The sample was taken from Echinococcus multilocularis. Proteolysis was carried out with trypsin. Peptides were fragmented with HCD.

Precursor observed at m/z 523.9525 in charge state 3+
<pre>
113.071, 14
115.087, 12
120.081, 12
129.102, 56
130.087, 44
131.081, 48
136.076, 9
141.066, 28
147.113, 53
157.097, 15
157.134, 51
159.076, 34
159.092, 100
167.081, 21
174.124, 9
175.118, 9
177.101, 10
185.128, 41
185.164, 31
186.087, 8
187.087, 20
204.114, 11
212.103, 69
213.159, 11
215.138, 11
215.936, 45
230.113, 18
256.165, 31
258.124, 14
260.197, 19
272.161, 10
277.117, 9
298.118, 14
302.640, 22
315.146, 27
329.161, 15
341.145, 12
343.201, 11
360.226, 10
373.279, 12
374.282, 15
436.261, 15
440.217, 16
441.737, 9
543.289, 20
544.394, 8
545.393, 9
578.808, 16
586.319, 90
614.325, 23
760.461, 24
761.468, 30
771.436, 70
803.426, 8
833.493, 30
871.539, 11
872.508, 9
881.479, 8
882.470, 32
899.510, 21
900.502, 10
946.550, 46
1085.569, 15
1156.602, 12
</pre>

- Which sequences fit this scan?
  ASAIAAWQGKPENVK [very strong]

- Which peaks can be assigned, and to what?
  y1-H2O 129.102
y1-NH3 130.087
a2 131.081
b2-H2O 141.066
y1 147.113
int AI-CO 157.134
b2 159.076
imm. W 159.092
int AI 185.128
int QG 186.087
b3-H2O 212.103
b3 230.113
int AIA 256.165
int AW 258.124
int SAI 272.161
int WQ 315.146
int AAW 329.161
int PEN 341.145
b4 343.201
y3 360.226
int PENV 440.217
y8-NH3^2 441.737
y9^2 543.289
y10^2 578.808
y5 586.319
y11^2 614.325
y7 771.436
y8-H2O 881.479
y8-NH3 882.470
y8 899.510
y9 1085.569
y10 1156.602

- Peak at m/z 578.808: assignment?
  mz=578.808; ion=y10^2; description=the last 10 residues (AWQGKPENVK), charge 2+

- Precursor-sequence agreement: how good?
  That is an error of +2.9 ppm, since the calculated m/z is 523.9510.

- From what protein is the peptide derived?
  Fructose-bisphosphate aldolase (FBPA, Q9GP32), residues 308 to 322 (other genes whose proteins hold it: 1).